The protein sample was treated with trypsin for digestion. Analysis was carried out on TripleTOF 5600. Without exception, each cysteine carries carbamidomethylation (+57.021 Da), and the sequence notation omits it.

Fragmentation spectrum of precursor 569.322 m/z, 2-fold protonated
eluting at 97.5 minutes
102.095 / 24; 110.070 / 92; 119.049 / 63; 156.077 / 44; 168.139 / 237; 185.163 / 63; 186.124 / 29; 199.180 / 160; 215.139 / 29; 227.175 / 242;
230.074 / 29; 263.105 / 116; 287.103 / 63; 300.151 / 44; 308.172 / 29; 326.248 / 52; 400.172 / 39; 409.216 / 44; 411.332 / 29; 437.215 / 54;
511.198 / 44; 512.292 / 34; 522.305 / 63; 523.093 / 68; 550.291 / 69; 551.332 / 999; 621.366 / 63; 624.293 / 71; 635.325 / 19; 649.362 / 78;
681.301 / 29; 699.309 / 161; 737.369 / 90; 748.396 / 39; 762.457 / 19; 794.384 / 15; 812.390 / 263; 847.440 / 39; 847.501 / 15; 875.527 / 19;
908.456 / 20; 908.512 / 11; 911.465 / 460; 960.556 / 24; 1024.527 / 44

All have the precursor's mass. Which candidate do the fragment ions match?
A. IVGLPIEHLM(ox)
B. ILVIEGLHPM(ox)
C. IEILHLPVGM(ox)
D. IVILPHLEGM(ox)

B, namely ILVIEGLHPM(ox). Matches (b and y ions) = 0 for A, 8 for B, 0 for C and 3 for D.

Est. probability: 85%
Close rivals: ILVIEGLHP(ox)M - 10%
Fragment assignments (best match):
ion	m/z
imm(H)	110.070
a2	199.180
b2	227.175
y2	263.105
int GLH	308.172
b3	326.248
y3	400.172
int EGLH	437.215
y6-H2O	681.301
y6	699.309
y7-CH4SO	748.396
y7-H2O	794.384
y7	812.390
b8	875.527
y8	911.465